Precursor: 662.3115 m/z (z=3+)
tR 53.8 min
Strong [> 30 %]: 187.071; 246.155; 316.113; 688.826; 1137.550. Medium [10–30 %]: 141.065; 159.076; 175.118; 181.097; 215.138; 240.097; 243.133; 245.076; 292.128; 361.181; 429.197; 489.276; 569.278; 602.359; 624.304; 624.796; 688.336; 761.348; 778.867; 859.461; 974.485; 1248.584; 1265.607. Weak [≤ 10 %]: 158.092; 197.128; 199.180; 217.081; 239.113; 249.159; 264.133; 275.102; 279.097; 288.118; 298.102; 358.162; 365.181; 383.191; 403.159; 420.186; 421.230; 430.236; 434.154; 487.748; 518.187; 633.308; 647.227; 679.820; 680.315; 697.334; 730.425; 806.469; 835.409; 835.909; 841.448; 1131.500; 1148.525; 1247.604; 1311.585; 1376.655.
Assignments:
y_1 175.118
y_2 246.155
y_3 361.181
y_3^2 181.097
y_4 489.276
y_5 602.359
y_6 730.425
y_7 859.461
y_7^2 430.236
y_8 974.485
y_8^2 487.748
y_9 1137.550
y_9^2 569.278
y_10 1265.607
y_10^2 633.308
y_11^2 697.334
y_12^2 778.867
y_13^2 835.409
b_2 187.071
b_3 316.113
b_4 429.197
y_1-17 158.092
y_7-18 841.448
y_7-18^2 421.230
y_10-18 1247.604
y_10-17 1248.584
y_10-18^2 624.304
y_10-17^2 624.796
y_11-18^2 688.336
y_11-17^2 688.826
b_3-18 298.102
a_2 159.076
a_3 288.118
internal EL-28 215.138
internal DE-28 217.081
internal EL 243.133
internal DE 245.076
internal YQ-28 264.133
internal YD 279.097
internal YQ 292.128
internal DEL 358.162
internal YQQ 420.186
y_13^2 13C 835.909
Possible peptides: {"ADELYQQYDEQLKDAR": "99%"}
Calculated mass: 1983.9174 Da; Precursor error: -2.4 ppm; Cleavages seen: 14 of 15; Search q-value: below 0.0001; Protein's organism: Phaeocystis antarctica; Observed mass: 1983.913 Da; Order not shown by the fragments: A1-D2

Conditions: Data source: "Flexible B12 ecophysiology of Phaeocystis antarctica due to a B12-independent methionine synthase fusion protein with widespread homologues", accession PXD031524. Sample source (organism): Phaeocystis antarctica. Protein digestion was performed with trypsin. The mass spectrometer was Q Exactive.